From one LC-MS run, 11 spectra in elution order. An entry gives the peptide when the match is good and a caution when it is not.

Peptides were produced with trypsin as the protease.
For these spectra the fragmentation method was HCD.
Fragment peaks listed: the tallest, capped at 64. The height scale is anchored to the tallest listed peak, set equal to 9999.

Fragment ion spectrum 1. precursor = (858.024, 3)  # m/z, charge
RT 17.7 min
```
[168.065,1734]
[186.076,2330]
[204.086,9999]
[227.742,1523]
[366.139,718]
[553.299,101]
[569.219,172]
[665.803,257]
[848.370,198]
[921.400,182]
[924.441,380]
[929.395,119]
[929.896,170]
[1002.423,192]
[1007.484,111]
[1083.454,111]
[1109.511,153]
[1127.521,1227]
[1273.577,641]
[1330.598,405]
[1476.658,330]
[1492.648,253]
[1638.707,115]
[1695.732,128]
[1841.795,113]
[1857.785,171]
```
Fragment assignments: no ion series assigned
ID: none found
Observed mass: 2571.050 Da

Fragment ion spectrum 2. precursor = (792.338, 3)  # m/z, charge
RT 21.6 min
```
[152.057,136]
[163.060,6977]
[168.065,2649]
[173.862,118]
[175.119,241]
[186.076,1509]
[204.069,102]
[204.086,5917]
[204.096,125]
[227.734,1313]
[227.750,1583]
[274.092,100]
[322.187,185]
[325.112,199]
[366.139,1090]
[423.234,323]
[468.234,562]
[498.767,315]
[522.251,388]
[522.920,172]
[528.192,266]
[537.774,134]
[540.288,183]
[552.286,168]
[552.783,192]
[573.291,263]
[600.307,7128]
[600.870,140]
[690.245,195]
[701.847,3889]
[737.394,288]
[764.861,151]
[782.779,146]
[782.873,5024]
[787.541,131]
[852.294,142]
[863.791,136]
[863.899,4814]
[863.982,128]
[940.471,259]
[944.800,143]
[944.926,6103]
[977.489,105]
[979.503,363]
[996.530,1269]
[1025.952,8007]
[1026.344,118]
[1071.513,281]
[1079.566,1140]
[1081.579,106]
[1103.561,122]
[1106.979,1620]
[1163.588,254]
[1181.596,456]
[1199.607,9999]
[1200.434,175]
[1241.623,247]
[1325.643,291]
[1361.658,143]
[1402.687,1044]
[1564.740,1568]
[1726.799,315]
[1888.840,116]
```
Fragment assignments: 168.065 = HexNAc-2H2O oxonium; 175.119 = y1; 186.076 = HexNAc-H2O oxonium; 204.086 = HexNAc oxonium; 322.187 = y2; 366.139 = HexHexNAc oxonium; 423.234 = y3; 468.234 = Y2+++; 498.767 = Y0++; 522.251 = Y3+++; 528.192 = Hex2HexNAc oxonium; 600.307 = Y1++; 701.847 = Y2++; 737.394 = y6; 782.873 = Y3++; 863.899 = Y4++; 944.926 = Y5++; 996.530 = Y0; 1199.607 = Y1; 1402.687 = Y2; 1564.740 = Y3; 1726.799 = Y4; 1888.840 = Y5
ID: KMSN[+1378.4757]ITFR, 90%
Calculated monoisotopic mass: 2373.9979 Da
Share of listed intensity explained: 67%
Backbone bonds with an ion: 4 of 7
Observed mass: 2373.992 Da

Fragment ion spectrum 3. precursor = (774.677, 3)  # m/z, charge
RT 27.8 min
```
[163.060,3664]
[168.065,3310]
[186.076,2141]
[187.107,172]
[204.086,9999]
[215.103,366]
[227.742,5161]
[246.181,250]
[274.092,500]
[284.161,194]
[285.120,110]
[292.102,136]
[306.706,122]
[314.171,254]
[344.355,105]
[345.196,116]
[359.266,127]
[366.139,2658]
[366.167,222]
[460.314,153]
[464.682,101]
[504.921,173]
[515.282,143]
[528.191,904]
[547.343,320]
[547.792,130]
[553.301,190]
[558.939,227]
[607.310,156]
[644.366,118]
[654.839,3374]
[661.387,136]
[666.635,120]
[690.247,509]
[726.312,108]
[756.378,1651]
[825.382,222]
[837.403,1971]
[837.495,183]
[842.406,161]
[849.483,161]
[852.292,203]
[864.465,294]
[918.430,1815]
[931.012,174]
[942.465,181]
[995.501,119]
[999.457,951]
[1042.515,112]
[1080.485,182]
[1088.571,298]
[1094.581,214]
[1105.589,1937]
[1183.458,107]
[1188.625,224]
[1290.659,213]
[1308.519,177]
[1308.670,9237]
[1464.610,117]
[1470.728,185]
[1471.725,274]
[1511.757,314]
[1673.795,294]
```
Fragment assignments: 168.065 = HexNAc-2H2O oxonium; 186.076 = HexNAc-H2O oxonium; 187.107 = a2; 204.086 = HexNAc oxonium; 215.103 = b2; 246.181 = y2; 314.171 = b3; 359.266 = y3; 366.139 = HexHexNAc oxonium; 460.314 = y4; 528.191 = Hex2HexNAc oxonium; 547.343 = y5; 644.366 = y6-NH3; 661.387 = y6; 837.403 = Y2+Fuc++; 1470.728 = Y1+Fuc; 1471.725 = Y1+Fuc isotope; 1673.795 = Y2+Fuc
ID: VDVM[+15.9949]NSTLVK carrying about 1200 Da of N-glycan of unsettled composition, 90%
Observed mass: 2321.009 Da

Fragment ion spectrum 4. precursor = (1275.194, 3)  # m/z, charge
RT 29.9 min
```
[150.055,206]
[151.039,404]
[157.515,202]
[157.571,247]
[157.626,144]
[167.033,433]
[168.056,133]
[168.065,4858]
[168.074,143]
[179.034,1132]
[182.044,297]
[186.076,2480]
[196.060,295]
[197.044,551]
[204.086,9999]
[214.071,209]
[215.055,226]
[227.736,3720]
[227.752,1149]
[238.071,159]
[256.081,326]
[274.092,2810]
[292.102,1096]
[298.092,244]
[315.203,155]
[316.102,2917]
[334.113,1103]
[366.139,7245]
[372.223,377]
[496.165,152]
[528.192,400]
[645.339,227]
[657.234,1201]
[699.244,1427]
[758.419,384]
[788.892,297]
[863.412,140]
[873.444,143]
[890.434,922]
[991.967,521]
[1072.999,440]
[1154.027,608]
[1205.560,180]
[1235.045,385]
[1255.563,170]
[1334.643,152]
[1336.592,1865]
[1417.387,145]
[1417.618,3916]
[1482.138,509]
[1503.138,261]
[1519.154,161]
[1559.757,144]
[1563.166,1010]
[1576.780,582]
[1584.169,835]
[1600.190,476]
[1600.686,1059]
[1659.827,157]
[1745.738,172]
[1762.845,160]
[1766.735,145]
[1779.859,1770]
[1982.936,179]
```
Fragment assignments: 168.065 = HexNAc-2H2O oxonium; 186.076 = HexNAc-H2O oxonium; 204.086 = HexNAc oxonium; 274.092 = NeuAc-H2O oxonium; 292.102 = NeuAc oxonium; 315.203 = y3; 366.139 = HexHexNAc oxonium; 372.223 = y4; 528.192 = Hex2HexNAc oxonium; 645.339 = y6; 657.234 = HexHexNAcNeuAc oxonium; 758.419 = y7; 788.892 = Y0++; 873.444 = y8; 890.434 = Y1++; 991.967 = Y2++; 1072.999 = Y3++; 1154.027 = Y4++; 1205.560 = b10; 1235.045 = Y5++; 1334.643 = y12; 1576.780 = Y0; 1779.859 = Y1; 1982.936 = Y2
ID: KN[+2245.7990]STLC[+57.0215]DLC[+57.0215]IGPAK isolated at M+1, 90%
Calculated monoisotopic mass: 3821.5739 Da
Share of listed intensity explained: 58%
Backbone bonds with an ion: 6 of 13
Observed mass: 3822.560 Da (M+1 peak)

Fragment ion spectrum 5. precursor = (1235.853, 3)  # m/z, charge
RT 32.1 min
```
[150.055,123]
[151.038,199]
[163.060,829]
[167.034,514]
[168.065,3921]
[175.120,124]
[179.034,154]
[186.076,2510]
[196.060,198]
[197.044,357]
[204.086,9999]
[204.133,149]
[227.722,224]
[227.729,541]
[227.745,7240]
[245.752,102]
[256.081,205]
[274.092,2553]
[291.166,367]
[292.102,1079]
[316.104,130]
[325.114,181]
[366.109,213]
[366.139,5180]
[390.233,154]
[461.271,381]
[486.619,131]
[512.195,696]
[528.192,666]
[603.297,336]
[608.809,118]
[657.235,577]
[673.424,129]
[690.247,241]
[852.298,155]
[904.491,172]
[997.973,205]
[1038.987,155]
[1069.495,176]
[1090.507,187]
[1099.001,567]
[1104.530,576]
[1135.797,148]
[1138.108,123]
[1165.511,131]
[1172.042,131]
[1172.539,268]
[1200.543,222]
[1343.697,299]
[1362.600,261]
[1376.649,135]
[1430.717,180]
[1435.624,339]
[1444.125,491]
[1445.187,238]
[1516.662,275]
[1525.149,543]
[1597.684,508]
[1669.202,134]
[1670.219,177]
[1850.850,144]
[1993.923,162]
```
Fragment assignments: 168.065 = HexNAc-2H2O oxonium; 186.076 = HexNAc-H2O oxonium; 204.086 = HexNAc oxonium; 204.133 = y2; 291.166 = y3; 366.139 = HexHexNAc oxonium; 390.233 = y4; 461.271 = y5; 512.195 = HexHexNAcFuc oxonium; 528.192 = Hex2HexNAc oxonium; 673.424 = y7; 904.491 = y9; 1099.001 = Y1++; 1172.042 = Y1+Fuc++; 1172.539 = Y1+Fuc++ isotope; 1200.543 = Y2++; 1343.697 = y13; 1362.600 = Y4++; 1430.717 = y14; 1993.923 = Y0
ID: TNSTC[+57.0215]SPNLDAC[+57.0215]LVAVSGK carrying about 1712 Da of N-glycan of unsettled composition, 90%
Observed mass: 3704.537 Da

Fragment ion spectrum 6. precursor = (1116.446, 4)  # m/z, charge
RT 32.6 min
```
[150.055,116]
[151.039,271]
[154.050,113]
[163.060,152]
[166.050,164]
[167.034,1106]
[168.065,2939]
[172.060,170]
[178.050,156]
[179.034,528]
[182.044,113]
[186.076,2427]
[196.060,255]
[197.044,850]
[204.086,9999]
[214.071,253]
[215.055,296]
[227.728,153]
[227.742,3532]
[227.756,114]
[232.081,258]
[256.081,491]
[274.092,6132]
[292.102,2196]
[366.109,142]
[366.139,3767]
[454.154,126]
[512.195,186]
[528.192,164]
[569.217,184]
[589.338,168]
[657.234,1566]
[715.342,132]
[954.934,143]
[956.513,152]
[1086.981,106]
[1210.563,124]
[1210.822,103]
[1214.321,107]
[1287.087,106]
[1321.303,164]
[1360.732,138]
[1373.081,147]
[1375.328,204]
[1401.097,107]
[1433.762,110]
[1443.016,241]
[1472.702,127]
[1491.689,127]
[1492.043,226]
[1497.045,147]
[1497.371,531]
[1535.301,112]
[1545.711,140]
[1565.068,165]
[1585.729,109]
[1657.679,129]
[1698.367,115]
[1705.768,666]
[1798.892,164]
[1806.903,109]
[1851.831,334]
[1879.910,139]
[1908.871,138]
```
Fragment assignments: no ion series assigned
ID: no confident match
Observed mass: 4461.755 Da

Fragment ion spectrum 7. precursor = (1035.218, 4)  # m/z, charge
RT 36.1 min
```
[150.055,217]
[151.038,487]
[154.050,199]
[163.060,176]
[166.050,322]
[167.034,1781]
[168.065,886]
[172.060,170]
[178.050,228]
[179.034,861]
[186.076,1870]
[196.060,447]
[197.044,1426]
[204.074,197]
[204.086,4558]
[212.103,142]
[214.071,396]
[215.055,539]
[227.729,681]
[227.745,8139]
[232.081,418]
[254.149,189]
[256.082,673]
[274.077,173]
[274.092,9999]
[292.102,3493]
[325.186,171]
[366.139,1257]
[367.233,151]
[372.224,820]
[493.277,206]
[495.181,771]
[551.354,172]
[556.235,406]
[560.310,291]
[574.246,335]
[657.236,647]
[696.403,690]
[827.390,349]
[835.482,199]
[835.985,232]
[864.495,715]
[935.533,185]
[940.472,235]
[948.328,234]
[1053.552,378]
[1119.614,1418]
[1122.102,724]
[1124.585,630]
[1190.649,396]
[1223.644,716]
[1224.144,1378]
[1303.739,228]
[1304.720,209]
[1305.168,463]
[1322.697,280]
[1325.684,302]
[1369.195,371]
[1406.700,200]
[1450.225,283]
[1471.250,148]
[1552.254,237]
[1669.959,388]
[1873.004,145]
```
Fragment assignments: no ion series assigned
ID: unidentified
Observed mass: 4136.843 Da

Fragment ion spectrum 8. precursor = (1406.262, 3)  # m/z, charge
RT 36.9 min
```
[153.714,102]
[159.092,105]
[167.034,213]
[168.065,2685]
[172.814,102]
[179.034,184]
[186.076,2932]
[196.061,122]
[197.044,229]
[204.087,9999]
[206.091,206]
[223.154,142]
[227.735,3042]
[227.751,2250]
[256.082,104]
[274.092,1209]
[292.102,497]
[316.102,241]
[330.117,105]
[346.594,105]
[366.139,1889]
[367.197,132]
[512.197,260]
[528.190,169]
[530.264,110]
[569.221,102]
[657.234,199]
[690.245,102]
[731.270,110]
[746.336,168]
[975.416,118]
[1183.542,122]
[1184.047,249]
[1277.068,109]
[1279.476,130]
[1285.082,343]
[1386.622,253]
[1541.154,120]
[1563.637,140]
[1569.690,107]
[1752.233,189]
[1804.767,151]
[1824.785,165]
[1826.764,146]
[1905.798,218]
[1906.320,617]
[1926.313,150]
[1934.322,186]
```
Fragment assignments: 159.092 = imm(W); 168.065 = HexNAc-2H2O oxonium; 186.076 = HexNAc-H2O oxonium; 204.087 = HexNAc oxonium; 366.139 = HexHexNAc oxonium; 367.197 = y3; 512.197 = HexHexNAcFuc oxonium; 528.190 = Hex2HexNAc oxonium; 530.264 = y4; 746.336 = y6; 975.416 = y8; 1183.542 = Y0++; 1184.047 = Y0++ isotope; 1285.082 = Y1++; 1386.622 = Y2++; 1563.637 = y14
ID: FKLDWLGNC[+57.0215]SGLNDESYGYK, glycosylated (about 1851 Da of glycan, composition uncertain), 90%
Observed mass: 4215.764 Da

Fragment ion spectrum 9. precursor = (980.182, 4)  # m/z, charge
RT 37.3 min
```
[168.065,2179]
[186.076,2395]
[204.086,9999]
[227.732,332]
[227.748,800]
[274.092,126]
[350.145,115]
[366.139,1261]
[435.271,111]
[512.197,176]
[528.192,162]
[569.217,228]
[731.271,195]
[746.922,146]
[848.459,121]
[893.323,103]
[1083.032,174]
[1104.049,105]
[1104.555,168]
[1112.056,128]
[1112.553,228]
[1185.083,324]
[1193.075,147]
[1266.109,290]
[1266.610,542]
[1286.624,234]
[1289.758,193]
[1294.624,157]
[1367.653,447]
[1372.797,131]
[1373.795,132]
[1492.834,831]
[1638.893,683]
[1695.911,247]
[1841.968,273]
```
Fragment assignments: no ion series assigned
ID: no peptide assigned
Observed mass: 3916.699 Da

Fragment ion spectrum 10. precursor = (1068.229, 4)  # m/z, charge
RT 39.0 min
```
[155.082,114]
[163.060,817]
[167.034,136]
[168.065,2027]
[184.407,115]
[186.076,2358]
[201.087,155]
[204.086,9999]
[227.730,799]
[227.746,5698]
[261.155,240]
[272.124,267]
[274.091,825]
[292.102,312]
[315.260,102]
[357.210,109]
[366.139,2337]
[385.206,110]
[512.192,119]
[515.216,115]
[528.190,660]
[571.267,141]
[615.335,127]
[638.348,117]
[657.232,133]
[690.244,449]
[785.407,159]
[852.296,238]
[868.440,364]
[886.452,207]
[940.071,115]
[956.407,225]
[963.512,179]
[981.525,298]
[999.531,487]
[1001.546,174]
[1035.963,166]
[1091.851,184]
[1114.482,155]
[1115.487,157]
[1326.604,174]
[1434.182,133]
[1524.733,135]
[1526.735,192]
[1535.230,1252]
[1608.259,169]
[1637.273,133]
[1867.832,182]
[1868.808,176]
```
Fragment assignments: 155.082 = internal PG; 168.065 = HexNAc-2H2O oxonium; 186.076 = HexNAc-H2O oxonium; 201.087 = b2; 204.086 = HexNAc oxonium; 261.155 = y2; 272.124 = b3; 357.210 = a4; 366.139 = HexHexNAc oxonium; 385.206 = b4; 512.192 = HexHexNAcFuc oxonium; 528.190 = Hex2HexNAc oxonium; 571.267 = b6; 785.407 = b8; 868.440 = b9-H2O; 886.452 = b9; 956.407 = y8; 981.525 = b10-H2O; 999.531 = b10; 1114.482 = y10; 1115.487 = y10 isotope; 1535.230 = Y1++; 1608.259 = Y1+Fuc++; 1867.832 = y18
ID: AEALGETLTLPGLVSADNGTYTC[+57.0215]EAANK plus an N-glycan near 1404 Da; its composition is open, 90%
Observed mass: 4268.887 Da

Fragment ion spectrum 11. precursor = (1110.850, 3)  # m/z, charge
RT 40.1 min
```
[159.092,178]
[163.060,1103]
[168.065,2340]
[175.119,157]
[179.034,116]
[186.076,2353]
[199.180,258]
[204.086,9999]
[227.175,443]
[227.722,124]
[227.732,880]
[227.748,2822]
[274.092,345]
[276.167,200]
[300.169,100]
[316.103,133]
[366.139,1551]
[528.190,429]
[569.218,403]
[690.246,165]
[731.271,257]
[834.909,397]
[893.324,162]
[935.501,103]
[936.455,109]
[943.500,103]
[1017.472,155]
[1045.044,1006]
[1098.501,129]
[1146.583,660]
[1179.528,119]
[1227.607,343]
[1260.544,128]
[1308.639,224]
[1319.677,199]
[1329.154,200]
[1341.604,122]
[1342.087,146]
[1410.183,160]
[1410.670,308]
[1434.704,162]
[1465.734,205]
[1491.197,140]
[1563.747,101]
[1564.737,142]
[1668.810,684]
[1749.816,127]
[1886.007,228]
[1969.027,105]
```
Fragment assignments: 159.092 = imm(W); 168.065 = HexNAc-2H2O oxonium; 175.119 = y1; 186.076 = HexNAc-H2O oxonium; 199.180 = a2; 204.086 = HexNAc oxonium; 227.175 = b2; 276.167 = y2; 300.169 = y5-H2O++; 366.139 = HexHexNAc oxonium; 528.190 = Hex2HexNAc oxonium; 943.500 = Y0++; 1045.044 = Y1++; 1146.583 = Y2++; 1227.607 = Y3++; 1308.639 = Y4++; 1886.007 = Y0
ID: ILIWEDGSLEINNITR carrying about 1445 Da of N-glycan of unsettled composition, 90%
Observed mass: 3329.528 Da